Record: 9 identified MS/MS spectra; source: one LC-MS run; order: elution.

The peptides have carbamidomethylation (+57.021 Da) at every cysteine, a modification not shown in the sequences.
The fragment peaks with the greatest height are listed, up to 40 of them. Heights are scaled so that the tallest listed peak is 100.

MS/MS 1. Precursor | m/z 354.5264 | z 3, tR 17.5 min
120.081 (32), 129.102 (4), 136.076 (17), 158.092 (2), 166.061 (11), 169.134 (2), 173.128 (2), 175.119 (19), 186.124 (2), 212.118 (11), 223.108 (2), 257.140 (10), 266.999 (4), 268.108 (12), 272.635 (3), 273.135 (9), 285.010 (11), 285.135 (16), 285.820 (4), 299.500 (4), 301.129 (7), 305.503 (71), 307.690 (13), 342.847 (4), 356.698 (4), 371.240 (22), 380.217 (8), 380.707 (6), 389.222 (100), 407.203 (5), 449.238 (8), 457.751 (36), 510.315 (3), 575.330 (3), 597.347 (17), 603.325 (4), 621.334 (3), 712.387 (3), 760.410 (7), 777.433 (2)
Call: FHYSRPVR
Confidence: 0.99
Next best: -
Measured neutral mass: 1060.557 Da
Explained peaks: {"immonium F": 120.081, "immonium Y": 136.076, "y1-NH3": 158.092, "y1": 175.119, "y3²⁺": 186.124, "a2": 257.140, "internal HY-CO": 273.135, "b2": 285.135, "internal HY": 301.129, "y7³⁺": 305.503, "y5²⁺": 307.690, "y3": 371.240, "y6-H2O²⁺": 380.217, "y6-NH3²⁺": 380.707, "y6²⁺": 389.222, "internal YSR": 407.203, "y7-NH3²⁺": 449.238, "y7²⁺": 457.751, "y4-NH3": 510.315, "y5-NH3": 597.347, "y6-NH3": 760.410, "y6": 777.433}

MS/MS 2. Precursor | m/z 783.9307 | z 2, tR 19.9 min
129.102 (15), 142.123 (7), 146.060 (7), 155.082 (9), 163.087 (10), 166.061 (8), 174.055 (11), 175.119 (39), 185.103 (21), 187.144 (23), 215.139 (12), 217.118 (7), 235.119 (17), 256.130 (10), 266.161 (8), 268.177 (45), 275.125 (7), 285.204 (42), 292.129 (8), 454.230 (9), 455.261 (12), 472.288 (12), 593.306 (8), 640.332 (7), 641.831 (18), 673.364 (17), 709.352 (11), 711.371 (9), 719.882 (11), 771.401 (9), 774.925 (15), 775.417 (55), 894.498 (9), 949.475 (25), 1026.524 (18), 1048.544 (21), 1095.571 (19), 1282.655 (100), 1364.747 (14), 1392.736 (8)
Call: KRPHVFESNPSIR
Confidence: 0.99
Next best: -
Measured neutral mass: 1565.847 Da
Explained peaks: {"y1": 175.119, "internal PH": 235.119, "b2-NH3": 268.177, "b2": 285.204, "y4-NH3": 455.261, "y4": 472.288, "y10²⁺": 593.306, "b11²⁺": 640.332, "y11²⁺": 641.831, "y6": 673.364, "y12-NH3²⁺": 711.371, "y12²⁺": 719.882, "parent-H2O²⁺": 774.925, "parent-NH3²⁺": 775.417, "b7": 894.498, "y8": 949.475, "y9": 1048.544, "b9": 1095.571, "y11": 1282.655, "a12": 1364.747, "b12": 1392.736}

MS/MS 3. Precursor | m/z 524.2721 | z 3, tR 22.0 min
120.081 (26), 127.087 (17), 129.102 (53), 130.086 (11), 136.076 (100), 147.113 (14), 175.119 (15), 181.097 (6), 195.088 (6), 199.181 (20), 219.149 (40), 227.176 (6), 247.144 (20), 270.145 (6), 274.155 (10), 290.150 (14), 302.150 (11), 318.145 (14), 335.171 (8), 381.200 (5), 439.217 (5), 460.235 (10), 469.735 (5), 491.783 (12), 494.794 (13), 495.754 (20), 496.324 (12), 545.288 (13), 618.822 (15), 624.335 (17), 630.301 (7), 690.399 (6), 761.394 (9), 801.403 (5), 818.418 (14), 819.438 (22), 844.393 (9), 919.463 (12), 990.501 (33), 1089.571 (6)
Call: [+43.0058]-YKFVATGHGKYEK
Confidence: 0.98
Next best: -
Measured neutral mass: 1569.794 Da
Explained peaks: {"immonium F": 120.081, "y1-H2O": 129.102, "y1-NH3": 130.086, "immonium Y": 136.076, "y1": 147.113, "internal GH": 195.088, "internal FV-CO": 219.149, "internal FV": 247.144, "b2-NH3": 318.145, "b2": 335.171, "y6²⁺": 381.200, "y3": 439.217, "y8²⁺": 460.235, "y9²⁺": 495.754, "y10²⁺": 545.288, "y11²⁺": 618.822, "y5": 624.335, "y6": 761.394, "y7": 818.418, "y8": 919.463, "y9": 990.501, "y10": 1089.571}

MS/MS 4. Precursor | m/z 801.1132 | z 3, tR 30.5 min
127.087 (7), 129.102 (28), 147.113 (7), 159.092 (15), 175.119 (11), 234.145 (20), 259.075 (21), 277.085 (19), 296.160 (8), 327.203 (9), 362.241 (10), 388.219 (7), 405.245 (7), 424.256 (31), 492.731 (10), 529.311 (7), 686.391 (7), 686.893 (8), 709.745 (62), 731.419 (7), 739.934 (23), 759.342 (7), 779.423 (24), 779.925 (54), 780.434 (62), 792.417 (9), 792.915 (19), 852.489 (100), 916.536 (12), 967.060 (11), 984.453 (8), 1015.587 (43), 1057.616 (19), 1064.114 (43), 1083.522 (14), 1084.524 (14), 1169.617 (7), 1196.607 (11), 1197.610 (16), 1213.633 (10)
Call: [+42.0106]-TMPPTKPQPPARPPPPVLPANR
Confidence: 0.90
Next best: -
Measured neutral mass: 2400.318 Da
Explained peaks: {"y1": 175.119, "internal PPT": 296.160, "internal PTK": 327.203, "internal PPTK": 424.256, "y10²⁺": 529.311, "y20³⁺": 709.745, "y14-NH3²⁺": 731.419, "y14²⁺": 739.934, "y16²⁺": 852.489, "y17²⁺": 916.536, "y18²⁺": 967.060, "y19²⁺": 1015.587, "y10": 1057.616, "y20²⁺": 1064.114}

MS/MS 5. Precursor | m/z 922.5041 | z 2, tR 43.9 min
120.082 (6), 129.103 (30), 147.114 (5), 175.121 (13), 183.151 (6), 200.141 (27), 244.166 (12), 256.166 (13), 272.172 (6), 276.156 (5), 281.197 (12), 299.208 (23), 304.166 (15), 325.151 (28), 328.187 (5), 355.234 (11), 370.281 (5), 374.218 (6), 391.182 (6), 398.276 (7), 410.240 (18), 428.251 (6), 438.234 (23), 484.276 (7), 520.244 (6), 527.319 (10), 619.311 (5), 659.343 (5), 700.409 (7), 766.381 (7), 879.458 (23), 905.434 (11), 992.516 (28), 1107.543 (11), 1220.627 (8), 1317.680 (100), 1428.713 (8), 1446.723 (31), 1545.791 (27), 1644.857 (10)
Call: AKVVEPLDYENVIAQR
Confidence: 0.99
Next best: -
Measured neutral mass: 1842.994 Da
Explained peaks: {"y1": 175.121, "b2": 200.141, "b3-H2O": 281.197, "b3": 299.208, "internal VVE": 328.187, "a4": 370.281, "y3": 374.218, "b4": 398.276, "b5": 527.319, "y11²⁺": 659.343, "y6": 700.409, "y8": 992.516, "y9": 1107.543, "y10": 1220.627, "y11": 1317.680, "y12-H2O": 1428.713, "y12": 1446.723, "y13": 1545.791, "y14": 1644.857}

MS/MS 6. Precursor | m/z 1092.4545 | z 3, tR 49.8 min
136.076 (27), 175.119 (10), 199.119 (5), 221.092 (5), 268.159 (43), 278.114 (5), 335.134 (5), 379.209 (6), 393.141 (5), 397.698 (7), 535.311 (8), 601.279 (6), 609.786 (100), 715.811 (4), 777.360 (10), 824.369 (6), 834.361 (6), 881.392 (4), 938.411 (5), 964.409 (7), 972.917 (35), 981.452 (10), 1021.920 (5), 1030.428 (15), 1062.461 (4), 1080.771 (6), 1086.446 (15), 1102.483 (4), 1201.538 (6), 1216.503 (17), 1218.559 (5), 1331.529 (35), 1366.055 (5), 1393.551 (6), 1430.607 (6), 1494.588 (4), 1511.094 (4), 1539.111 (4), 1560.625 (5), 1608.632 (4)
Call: [+42.0106]-RGAYGGGYGGYDDYNGYNDGYGFGSDRFGR
Confidence: 0.90
Next best: -
Measured neutral mass: 3274.342 Da
Explained peaks: {"immonium Y": 136.076, "y1": 175.119, "b1": 199.119, "internal YG": 221.092, "y4²⁺": 268.159, "internal YN": 278.114, "internal YNG": 335.134, "y3": 379.209, "internal DYN": 393.141, "y7²⁺": 397.698, "y4": 535.311, "y11²⁺": 609.786, "y13-NH3²⁺": 715.811, "y7-NH3": 777.360, "b8": 824.369, "y15²⁺": 834.361, "b9": 881.392, "b10": 938.411, "y17-NH3²⁺": 964.409, "y17²⁺": 972.917, "y9-NH3": 981.452, "y18-NH3²⁺": 1021.920, "y18²⁺": 1030.428, "parent-H2O³⁺": 1086.446, "y11-NH3": 1201.538, "b12": 1216.503, "y11": 1218.559, "b13": 1331.529, "y26²⁺": 1393.551, "y13-NH3": 1430.607, "b14": 1494.588, "y29²⁺": 1539.111, "b15": 1608.632}

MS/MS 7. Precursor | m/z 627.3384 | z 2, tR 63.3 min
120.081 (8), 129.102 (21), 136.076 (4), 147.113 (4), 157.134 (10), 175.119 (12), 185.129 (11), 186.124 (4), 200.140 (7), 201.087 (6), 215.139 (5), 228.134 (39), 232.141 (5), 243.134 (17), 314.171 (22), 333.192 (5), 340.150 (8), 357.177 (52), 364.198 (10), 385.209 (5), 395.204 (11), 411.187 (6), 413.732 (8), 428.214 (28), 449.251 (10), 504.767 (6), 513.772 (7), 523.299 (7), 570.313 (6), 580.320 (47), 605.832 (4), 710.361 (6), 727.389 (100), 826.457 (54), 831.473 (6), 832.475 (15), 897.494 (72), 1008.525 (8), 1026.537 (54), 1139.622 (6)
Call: [+43.0058]-ALEAVFGKYGR
Confidence: 0.99
Next best: -
Measured neutral mass: 1252.662 Da
Explained peaks: {"immonium F": 120.081, "immonium Y": 136.076, "y1": 175.119, "internal GK": 186.124, "a2": 200.140, "internal EA": 201.087, "internal LE-CO": 215.139, "b2": 228.134, "y2": 232.141, "internal LE": 243.134, "internal LEA": 314.171, "internal FGK": 333.192, "b3": 357.177, "y6²⁺": 364.198, "y3": 395.204, "y7²⁺": 413.732, "b4": 428.214, "y8²⁺": 449.251, "y9-H2O²⁺": 504.767, "y9²⁺": 513.772, "y4": 523.299, "y10²⁺": 570.313, "y5": 580.320, "y6-NH3": 710.361, "y6": 727.389, "y7": 826.457, "y8": 897.494, "y9-H2O": 1008.525, "y9": 1026.537, "y10": 1139.622}

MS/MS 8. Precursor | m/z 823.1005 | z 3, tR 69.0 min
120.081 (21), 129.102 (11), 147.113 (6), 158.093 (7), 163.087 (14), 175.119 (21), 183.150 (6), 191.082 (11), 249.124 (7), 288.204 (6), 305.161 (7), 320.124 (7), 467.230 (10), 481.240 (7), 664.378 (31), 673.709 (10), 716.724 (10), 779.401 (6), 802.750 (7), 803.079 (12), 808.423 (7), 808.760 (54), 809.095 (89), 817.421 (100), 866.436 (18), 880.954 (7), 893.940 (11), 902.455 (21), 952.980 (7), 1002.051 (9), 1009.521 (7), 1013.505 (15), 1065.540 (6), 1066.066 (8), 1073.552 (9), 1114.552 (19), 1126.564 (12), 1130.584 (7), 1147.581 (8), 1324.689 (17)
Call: [+43.0058]-FEEATRRPLPLTFSDTLQFR
Confidence: 0.99
Next best: -
Measured neutral mass: 2466.280 Da
Explained peaks: {"immonium F": 120.081, "y1-NH3": 158.093, "a1": 163.087, "y1": 175.119, "b1": 191.082, "internal TF": 249.124, "y2-NH3": 305.161, "b2": 320.124, "b7²⁺": 467.230, "y5": 664.378, "y17³⁺": 673.709, "y18³⁺": 716.724, "y6": 779.401, "parent-NH3³⁺": 817.421, "y7": 866.436, "b15-NH3²⁺": 893.940, "b15²⁺": 902.455, "b16²⁺": 952.980, "b17²⁺": 1009.521, "y8": 1013.505, "y18-NH3²⁺": 1066.066, "b18²⁺": 1073.552, "y9": 1114.552, "b9-NH3": 1126.564, "y19-NH3²⁺": 1130.584, "y11": 1324.689}

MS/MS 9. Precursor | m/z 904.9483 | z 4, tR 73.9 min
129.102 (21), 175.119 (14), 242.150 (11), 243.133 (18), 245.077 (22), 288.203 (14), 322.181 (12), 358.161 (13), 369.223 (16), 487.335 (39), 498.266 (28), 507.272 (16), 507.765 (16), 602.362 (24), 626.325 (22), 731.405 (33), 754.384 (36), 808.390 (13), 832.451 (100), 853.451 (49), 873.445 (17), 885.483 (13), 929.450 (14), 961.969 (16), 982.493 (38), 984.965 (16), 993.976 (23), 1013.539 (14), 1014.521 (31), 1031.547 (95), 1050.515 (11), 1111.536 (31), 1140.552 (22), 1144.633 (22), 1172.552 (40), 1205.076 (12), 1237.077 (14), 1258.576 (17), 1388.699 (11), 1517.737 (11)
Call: RALEQQVEEM[+15.9949]RTQLEELEDELQATEDAKLR
Confidence: 0.90
Next best: -
Measured neutral mass: 3615.764 Da
Explained peaks: {"y1": 175.119, "internal QL": 242.150, "internal LE": 243.133, "internal ED": 245.077, "y2": 288.203, "internal VEE": 358.161, "y4": 487.335, "y9-H2O²⁺": 507.272, "y9-NH3²⁺": 507.765, "y5": 602.362, "y6": 731.405, "b13²⁺": 808.390, "y7": 832.451, "y8-H2O": 885.483, "b15²⁺": 929.450, "b16-H2O²⁺": 984.965, "b16²⁺": 993.976, "y9-H2O": 1013.539, "y9-NH3": 1014.521, "y9": 1031.547, "b17²⁺": 1050.515, "y10": 1144.633, "b19²⁺": 1172.552, "b20²⁺": 1237.077, "y12": 1388.699, "y13": 1517.737}

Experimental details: Taxonomy: Homo sapiens. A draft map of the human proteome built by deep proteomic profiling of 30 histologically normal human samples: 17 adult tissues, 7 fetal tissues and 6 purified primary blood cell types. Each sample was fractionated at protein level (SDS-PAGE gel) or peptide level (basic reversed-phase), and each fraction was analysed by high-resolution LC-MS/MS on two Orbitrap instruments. Sample details: clinical group: histologically normal; time: adult; material: natural killer cells; extract: basic reversed-phase peptide fractionation; method: basic reversed-phase fractionation, LTQ Orbitrap Elite; fraction: 13. Digest: trypsin. Ions fragmented via HCD.